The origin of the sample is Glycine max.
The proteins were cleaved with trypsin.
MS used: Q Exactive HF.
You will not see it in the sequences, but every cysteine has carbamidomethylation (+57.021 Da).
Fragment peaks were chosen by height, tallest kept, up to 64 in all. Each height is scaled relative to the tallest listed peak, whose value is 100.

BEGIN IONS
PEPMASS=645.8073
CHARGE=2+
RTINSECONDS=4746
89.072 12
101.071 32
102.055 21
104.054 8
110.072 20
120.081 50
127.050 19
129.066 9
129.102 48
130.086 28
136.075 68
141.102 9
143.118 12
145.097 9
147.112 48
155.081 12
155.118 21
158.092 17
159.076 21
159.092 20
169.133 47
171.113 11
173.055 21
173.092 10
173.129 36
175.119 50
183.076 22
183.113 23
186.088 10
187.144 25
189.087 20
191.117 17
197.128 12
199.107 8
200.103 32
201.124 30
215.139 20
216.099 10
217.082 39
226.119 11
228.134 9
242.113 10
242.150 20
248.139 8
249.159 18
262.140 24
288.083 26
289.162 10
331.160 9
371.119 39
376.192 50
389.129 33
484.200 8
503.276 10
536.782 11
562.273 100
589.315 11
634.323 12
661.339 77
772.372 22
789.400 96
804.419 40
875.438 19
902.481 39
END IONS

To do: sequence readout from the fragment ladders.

Precursor: m/z 645.8073; charge: 2+; neutral mass: 1289.600 Da.

Beginning at water plus a proton (19.018), read the y ions from the C-terminus:
y1 175.119: +156.101 = R
y2 289.162: +114.043 = N
y3 376.192: +87.030 = S
y4 562.273: +186.081 = W
y5 661.339: +99.066 = V
y6 789.400: +128.061 = Q
y7 902.481: +113.081 = L/I
MH+ minus the last y ion: 388.13 = an unread stretch

From a start of one proton (1.007), the b ions read from the N-terminal end:
b2 173.055: +172.048 = perhaps D + G (order unknown)
b3 288.083: +115.028 = D
b4 389.129: +101.046 = T

Reading, N- to C-terminus: [gap 172.048]DTLQVWSNR (unresolved stretches are given as masses). I and L are not distinguished.

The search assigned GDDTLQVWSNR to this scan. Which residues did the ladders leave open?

172.048 = GD (calculated 172.048)
Peptide mass: 1289.600 Da (calculated).

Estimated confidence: 0.99
Fragment assignments: {"562.273": "y4", "789.400": "y6", "661.339": "y5", "376.192": "y3", "175.119": "y1", "902.481": "y7", "371.119": "b4-H2O", "389.129": "b4", "101.071": "immonium Q", "288.083": "b3", "772.372": "y6-NH3", "173.055": "b2", "159.092": "immonium W", "158.092": "y1-NH3", "289.162": "y2", "484.200": "b5-H2O"}